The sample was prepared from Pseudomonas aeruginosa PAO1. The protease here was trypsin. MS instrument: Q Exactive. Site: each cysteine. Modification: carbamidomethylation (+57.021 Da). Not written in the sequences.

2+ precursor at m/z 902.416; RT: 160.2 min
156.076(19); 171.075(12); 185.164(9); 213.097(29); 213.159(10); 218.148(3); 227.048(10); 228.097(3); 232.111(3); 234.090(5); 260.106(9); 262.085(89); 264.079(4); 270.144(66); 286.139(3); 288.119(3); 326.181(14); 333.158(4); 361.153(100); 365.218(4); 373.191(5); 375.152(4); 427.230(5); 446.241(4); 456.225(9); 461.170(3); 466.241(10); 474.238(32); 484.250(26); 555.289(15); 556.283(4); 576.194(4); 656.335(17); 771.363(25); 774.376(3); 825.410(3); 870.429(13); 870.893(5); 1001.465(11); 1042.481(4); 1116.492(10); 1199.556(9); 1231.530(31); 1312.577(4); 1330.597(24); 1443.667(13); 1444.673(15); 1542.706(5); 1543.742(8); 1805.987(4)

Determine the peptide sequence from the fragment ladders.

Neutral precursor mass: 1802.817 Da, from m/z 902.416 at charge 2+.

y ladder, read from the C-terminal end, beginning with water plus a proton (19.018):
y1 156.076: +137.058 = H
y2 213.097: +57.021 = G
y3 326.181: +113.084 = L/I
y4 427.230: +101.049 = T
y5 484.250: +57.020 = G
y6 555.289: +71.039 = A
y7 656.335: +101.046 = T
y8 771.363: +115.028 = D
y9 870.429: +99.066 = V
y10 1001.465: +131.036 = M
y11 1116.492: +115.027 = D
y12 1231.530: +115.038 = D
y13 1330.597: +99.067 = V
y14 1443.667: +113.070 = L/I
Delta mass, final y ion to intact peptide (MH+): 360.16 = an open gap

b fragments, read from the N-terminus, starting with one proton (1.007):
b2 262.085: +261.078 = tentatively C(+57.02) + T, or M(+15.99) + N, order unknown
b3 361.153: +99.068 = V
b4 474.238: +113.085 = L/I

These steps get as far as (261.078 Da)VLVDDMVDTAGTLGH, leaving the gaps open. L is written for L/I.

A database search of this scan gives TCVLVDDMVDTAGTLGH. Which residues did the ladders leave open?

261.078: TC[Carbamidomethyl], 261.078 by calculation
Calculated mass 1802.818 Da; observed 1802.817 Da.

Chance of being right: 99%
Matched peaks:
m/z 361.153: b3
m/z 262.085: b2
m/z 474.238: b4
m/z 1231.530: y12
m/z 213.097: y2
m/z 484.250: y5
m/z 771.363: y8
m/z 1330.597: y13
m/z 156.076: y1
m/z 656.335: y7
m/z 1444.673: y14 isotope
m/z 555.289: y6
m/z 326.181: y3
m/z 870.429: y9
m/z 1443.667: y14
m/z 1001.465: y10
m/z 466.241: y5-H2O
m/z 1116.492: y11
m/z 213.159: internal-VL
m/z 260.106: internal-CV
m/z 185.164: internal-VL-CO
m/z 456.225: b4-H2O
m/z 234.090: a2
m/z 427.230: y4
m/z 373.191: internal-CVL
m/z 1312.577: y13-H2O
m/z 333.158: a3
m/z 446.241: a4
m/z 461.170: internal-VDDM
m/z 232.111: internal-CV-CO
m/z 288.119: internal-DTA